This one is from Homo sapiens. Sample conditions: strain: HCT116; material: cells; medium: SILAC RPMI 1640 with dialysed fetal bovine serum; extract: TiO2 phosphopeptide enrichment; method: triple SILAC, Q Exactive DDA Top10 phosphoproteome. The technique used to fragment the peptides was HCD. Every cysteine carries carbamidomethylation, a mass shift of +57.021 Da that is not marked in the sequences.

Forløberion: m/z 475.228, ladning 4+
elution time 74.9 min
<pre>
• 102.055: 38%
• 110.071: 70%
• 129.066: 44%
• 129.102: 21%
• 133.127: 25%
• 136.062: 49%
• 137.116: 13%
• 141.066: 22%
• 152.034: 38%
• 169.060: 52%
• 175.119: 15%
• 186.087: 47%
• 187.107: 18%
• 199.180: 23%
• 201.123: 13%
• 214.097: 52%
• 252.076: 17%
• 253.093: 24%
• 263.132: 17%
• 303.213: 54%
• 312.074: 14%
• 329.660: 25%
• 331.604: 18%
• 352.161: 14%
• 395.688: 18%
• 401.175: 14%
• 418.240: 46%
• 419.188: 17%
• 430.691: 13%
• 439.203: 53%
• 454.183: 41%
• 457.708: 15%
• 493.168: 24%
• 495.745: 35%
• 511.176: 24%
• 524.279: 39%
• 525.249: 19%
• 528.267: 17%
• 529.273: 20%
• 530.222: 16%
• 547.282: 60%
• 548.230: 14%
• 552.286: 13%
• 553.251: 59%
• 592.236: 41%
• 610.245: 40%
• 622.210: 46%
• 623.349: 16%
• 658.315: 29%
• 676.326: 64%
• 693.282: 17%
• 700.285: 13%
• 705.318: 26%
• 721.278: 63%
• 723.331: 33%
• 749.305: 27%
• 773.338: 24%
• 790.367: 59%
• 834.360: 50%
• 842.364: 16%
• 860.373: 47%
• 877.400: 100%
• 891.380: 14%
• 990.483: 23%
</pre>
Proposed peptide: GQEEHDVLLSNEEDRK 0.99
Formula: C77H124N24O32; Theoretical neutral mass: 1896.8813 Da; Share of listed intensity explained: 51%; Cleavages seen: 9 of 15; Neutral mass: 1896.883 Da; Order taken from the database: G1-Q2, E3-V7, R15-K16
Identified fragments:
<pre>
• 102.055: 38% [imm E]
• 110.071: 70% [imm H]
• 129.066: 44% [none]
• 129.102: 21% [y1-H2O]
• 133.127: 25% [none]
• 136.062: 49% [none]
• 137.116: 13% [none]
• 141.066: 22% [none]
• 152.034: 38% [none]
• 169.060: 52% [b2-NH3]
• 175.119: 15% [none]
• 186.087: 47% [b2]
• 187.107: 18% [none]
• 199.180: 23% [none]
• 201.123: 13% [int. LS]
• 214.097: 52% [none]
• 252.076: 17% [none]
• 253.093: 24% [int. HD]
• 263.132: 17% [none]
• 303.213: 54% [y2]
• 312.074: 14% [none]
• 329.660: 25% [y5-H2O²⁺]
• 331.604: 18% [none]
• 352.161: 14% [int. HDV]
• 395.688: 18% [y6²⁺]
• 401.175: 14% [int. EDR]
• 418.240: 46% [y3]
• 419.188: 17% [none]
• 430.691: 13% [y7-NH3²⁺]
• 439.203: 53% [y7²⁺]
• 454.183: 41% [none]
• 457.708: 15% [none]
• 493.168: 24% [none]
• 495.745: 35% [y8²⁺]
• 511.176: 24% [int. EEHD]
• 524.279: 39% [none]
• 525.249: 19% [none]
• 528.267: 17% [none]
• 529.273: 20% [y4-H2O]
• 530.222: 16% [int. EEDR]
• 547.282: 60% [y4]
• 548.230: 14% [none]
• 552.286: 13% [y9²⁺]
• 553.251: 59% [none]
• 592.236: 41% [none]
• 610.245: 40% [none]
• 622.210: 46% [none]
• 623.349: 16% [none]
• 658.315: 29% [y5-H2O]
• 676.326: 64% [y5]
• 693.282: 17% [none]
• 700.285: 13% [none]
• 705.318: 26% [none]
• 721.278: 63% [none]
• 723.331: 33% [none]
• 749.305: 27% [none]
• 773.338: 24% [y6-NH3]
• 790.367: 59% [y6]
• 834.360: 50% [none]
• 842.364: 16% [none]
• 860.373: 47% [y7-NH3]
• 877.400: 100% [y7]
• 891.380: 14% [b8-NH3]
• 990.483: 23% [y8]
</pre>